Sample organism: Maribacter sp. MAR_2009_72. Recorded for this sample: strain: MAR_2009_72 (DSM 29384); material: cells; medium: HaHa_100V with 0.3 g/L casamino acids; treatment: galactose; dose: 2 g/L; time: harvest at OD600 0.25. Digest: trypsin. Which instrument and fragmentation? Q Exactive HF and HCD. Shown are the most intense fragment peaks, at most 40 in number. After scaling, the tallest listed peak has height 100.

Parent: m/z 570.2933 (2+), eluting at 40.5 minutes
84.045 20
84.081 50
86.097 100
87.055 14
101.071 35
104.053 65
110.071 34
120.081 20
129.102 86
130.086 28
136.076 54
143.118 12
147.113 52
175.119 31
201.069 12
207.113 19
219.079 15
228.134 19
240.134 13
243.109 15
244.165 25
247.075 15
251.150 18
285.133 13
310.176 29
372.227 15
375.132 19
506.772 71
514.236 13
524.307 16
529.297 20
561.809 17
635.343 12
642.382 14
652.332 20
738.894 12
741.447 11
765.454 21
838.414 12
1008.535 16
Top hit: MDQLQTIYK
Estimated confidence: very high, 99%
Modified residues: none | Chemical formula: C50H82N12O16S | Calculated monoisotopic mass: 1138.5692 Da | Precursor error: +2.5 ppm | Share of listed intensity explained: 59% | Bond coverage: 6 of 8 | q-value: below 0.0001 | Observed mass: 1138.572 Da
Peak labels: 84.045 Q-NH3 immonium; 84.081 K-NH3 immonium; 86.097 L/I immonium; 101.071 Q immonium; 104.053 M immonium; 129.102 y1-H2O; 130.086 y1-NH3; 136.076 Y immonium; 147.113 y1; 219.079 a2; 247.075 b2; 310.176 y2; 375.132 b3; 524.307 y4; 635.343 y5-NH3; 765.454 y6; 1008.535 y8